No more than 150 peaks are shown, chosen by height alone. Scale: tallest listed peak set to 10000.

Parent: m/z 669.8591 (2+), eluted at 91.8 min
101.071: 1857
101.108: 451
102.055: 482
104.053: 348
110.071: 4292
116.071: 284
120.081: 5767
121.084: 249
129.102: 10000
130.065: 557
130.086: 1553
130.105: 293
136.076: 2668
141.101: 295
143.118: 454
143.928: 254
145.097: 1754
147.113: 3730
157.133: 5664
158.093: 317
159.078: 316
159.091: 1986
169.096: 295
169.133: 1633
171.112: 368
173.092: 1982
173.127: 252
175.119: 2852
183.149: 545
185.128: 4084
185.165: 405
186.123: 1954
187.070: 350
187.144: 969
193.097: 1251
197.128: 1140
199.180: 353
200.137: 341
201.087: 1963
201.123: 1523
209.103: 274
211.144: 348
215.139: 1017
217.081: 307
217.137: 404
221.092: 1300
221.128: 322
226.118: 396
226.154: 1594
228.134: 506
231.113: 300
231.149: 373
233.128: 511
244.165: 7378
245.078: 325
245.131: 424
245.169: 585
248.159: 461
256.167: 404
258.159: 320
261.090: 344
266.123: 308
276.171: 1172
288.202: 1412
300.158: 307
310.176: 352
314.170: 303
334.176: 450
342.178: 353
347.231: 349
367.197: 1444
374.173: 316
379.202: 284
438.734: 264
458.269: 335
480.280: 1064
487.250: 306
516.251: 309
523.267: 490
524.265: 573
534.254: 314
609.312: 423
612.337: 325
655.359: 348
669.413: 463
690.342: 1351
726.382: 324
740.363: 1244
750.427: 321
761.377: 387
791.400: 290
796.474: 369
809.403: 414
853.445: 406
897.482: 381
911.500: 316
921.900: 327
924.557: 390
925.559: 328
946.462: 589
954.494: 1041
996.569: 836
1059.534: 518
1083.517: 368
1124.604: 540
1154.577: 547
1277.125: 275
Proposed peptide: ALAETLMELGYK, probability 99%
Mods: none; Mass error: +10.1 ppm; Intensity explained: 34%; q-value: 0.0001; Taxon: Felis catus; Order not shown by the fragments: A1-L2, M7-E8
Peak annotations: 147.11 (y1 +K), 310.18 (y2 +Y), 367.20 (y3 +G), 480.28 (y4 +L), 740.36 (y6 +ME), 853.45 (y7 +L), 954.49 (y8 +T), 1154.58 (y10 +AE), 185.13 (b2 +AL), 256.17 (b3 +A), 129.10 (y1-H2O), 130.09 (y1-NH3), 157.13 (a2), 314.17 (LAE internal), 334.18 (LGY internal), 374.17 (LME internal), 101.11 (K immonium), 102.06 (E immonium), 104.05 (M immonium), 136.08 (Y immonium), 130.11 (y1-H2O+i)

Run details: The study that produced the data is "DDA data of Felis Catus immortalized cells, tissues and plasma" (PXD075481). organism=Felis catus. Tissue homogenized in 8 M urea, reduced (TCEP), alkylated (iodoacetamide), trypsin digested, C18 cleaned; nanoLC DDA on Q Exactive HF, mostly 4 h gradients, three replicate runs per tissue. Sample details: material: brain tissue; health: healthy. The proteins underwent trypsin digestion. Fragmentation: HCD; instrument: Q Exactive HF.